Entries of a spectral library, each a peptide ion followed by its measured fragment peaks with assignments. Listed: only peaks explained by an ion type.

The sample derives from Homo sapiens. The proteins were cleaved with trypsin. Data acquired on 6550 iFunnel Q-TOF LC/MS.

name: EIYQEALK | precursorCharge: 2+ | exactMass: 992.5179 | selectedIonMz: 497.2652
MZ;Relative intensity;ion
751.397;761;y6
717.321;259;b6-NH3
716.314;140;b6-H2O
645.281;145;b5-H2O
588.332;999;y5
534.265;276;b4
488.259;193;precursor-H2O^2
460.271;456;y4
376.203;353;y6^2
367.689;949;y6-NH3^2
314.168;187;EAL internal
294.670;308;y5^2
260.197;520;y2
243.133;245;b2
147.112;520;y1
136.074;289;immonium Y
101.070;339;immonium Q
$$$$
Confidence: 0.95

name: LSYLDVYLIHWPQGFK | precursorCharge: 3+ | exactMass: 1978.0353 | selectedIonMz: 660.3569
MZ;Relative intensity;ion
1288.689;37;y10
1125.620;57;y9
1012.539;86;y8
933.481;710;y15^2
924.966;46;y15-NH3^2
924.476;31;y15-H2O^2
899.453;99;y7
890.469;814;y14^2 M+1
889.966;659;y14^2
808.431;679;y13^2
762.388;133;y6
751.894;549;y12^2
743.376;37;y12-NH3^2
694.377;166;y11^2
654.348;148;precursor-H2O^3
644.841;113;y10^2
622.659;32;y15^3
576.314;297;y5
563.307;48;y9^2
507.271;41;y8^2 M+1
506.766;38;y8^2
491.246;117;YLDV internal
479.211;47;SYLD internal
477.269;59;b4
450.230;61;y7^2
449.276;44;a4
392.182;100;YLD internal
378.165;58;DVY internal
364.234;42;LIH internal
364.186;228;b3
351.201;53;y3
346.174;218;b3-H2O
294.178;41;y2
277.154;175;y2-NH3
251.101;38;SY internal
227.175;367;LI internal
223.106;158;SY-CO internal
201.123;839;b2
199.179;108;LI-CO internal
173.128;460;a2
147.112;48;y1
136.075;999;immonium Y
120.083;52;immonium F
$$$$
Confidence: 0.90